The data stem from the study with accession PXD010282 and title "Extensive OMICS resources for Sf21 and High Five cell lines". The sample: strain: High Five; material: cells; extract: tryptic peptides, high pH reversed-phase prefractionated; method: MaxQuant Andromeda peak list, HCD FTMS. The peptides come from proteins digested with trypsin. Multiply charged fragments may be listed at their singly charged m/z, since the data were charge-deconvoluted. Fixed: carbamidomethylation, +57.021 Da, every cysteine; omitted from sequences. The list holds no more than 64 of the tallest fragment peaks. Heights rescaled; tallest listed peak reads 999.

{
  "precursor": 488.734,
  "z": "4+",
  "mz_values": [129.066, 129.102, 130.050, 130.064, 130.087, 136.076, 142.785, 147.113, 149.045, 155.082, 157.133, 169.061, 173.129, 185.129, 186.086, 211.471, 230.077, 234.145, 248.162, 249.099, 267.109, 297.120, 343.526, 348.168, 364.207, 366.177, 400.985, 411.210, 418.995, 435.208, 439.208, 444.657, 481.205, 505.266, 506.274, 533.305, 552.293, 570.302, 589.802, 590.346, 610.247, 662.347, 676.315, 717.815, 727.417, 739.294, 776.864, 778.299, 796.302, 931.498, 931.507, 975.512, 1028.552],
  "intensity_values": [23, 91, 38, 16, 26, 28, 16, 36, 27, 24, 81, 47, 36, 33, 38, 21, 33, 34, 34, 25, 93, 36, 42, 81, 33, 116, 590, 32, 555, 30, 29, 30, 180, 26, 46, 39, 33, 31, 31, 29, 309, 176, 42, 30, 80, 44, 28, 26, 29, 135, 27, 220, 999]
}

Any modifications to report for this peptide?
Yes; deamidation on N4.

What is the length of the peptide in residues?
A total of 17 residues.

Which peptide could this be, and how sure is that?
* HEVN(+0.98)EEGQPGFHIQTTK (very high)

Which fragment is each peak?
{"147.113": "y1", "248.162": "y2", "590.346": "y5", "727.417": "y6", "364.207": "y6++", "931.498": "y8", "1028.552": "y9", "343.526": "y9+++", "267.109": "b2", "366.177": "b3", "481.205": "b4", "610.247": "b5", "739.294": "b6", "796.302": "b7", "129.102": "y1-H2O", "130.087": "y1-NH3", "506.274": "y9-NH3++", "570.302": "y10-NH3++", "249.099": "b2-H2O", "348.168": "b3-H2O", "297.120": "b5-NH3++", "778.299": "b7-H2O", "155.082": "int. PG", "186.086": "int. GQ", "439.208": "int. PGFH", "552.293": "int. PGFHI"}

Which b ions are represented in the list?
b2, b3, b4, b5, b6 and b7.